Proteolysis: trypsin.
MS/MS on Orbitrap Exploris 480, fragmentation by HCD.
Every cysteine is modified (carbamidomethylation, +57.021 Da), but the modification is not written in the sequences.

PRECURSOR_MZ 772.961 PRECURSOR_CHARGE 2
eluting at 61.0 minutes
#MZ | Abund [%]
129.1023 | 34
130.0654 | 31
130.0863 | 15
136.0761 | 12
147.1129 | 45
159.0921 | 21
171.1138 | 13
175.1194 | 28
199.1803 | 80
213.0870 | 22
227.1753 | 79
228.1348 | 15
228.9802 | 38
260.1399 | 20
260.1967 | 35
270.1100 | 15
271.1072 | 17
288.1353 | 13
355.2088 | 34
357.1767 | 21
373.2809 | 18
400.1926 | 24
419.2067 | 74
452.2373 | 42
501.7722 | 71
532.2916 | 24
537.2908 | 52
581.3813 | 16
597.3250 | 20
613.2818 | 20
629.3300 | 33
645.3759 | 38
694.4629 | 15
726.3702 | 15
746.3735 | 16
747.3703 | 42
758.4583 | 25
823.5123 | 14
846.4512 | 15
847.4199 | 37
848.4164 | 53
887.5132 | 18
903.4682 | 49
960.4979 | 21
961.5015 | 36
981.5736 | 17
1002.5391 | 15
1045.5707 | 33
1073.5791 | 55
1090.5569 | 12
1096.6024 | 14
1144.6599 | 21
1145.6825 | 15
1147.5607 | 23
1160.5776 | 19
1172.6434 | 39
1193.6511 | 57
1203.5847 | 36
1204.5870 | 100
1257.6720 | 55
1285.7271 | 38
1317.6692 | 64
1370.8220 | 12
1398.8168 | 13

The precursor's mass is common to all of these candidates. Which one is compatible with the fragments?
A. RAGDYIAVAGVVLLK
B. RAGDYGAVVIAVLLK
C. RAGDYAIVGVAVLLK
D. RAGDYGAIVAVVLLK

Final answer: C, RAGDYAIVGVAVLLK. Matched b and y ions per candidate: 11 for A, 11 for B, 14 for C and 11 for D.

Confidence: 0.99
Assignments: 129.1023 [y1-18], 130.0863 [y1-17], 136.0761 [imm Y], 147.1129 [y1], 228.1348 [int. GVA], 260.1967 [y2], 373.2809 [y3], 400.1926 [b4], 452.2373 [b9^2], 501.7722 [b10^2], 537.2908 [b11^2], 846.4512 [b8], 903.4682 [b9], 1002.5391 [b10], 1073.5791 [b11], 1172.6434 [b12], 1285.7271 [b13], 1370.8220 [a14], 1398.8168 [b14]
Probably co-isolated: LLLGGEITAEELER [z=2] - 175.1194 [y1], 227.1753 [b2], 746.3735 [y6], 847.4199 [y7], 960.4979 [y8], 1203.5847 [y11]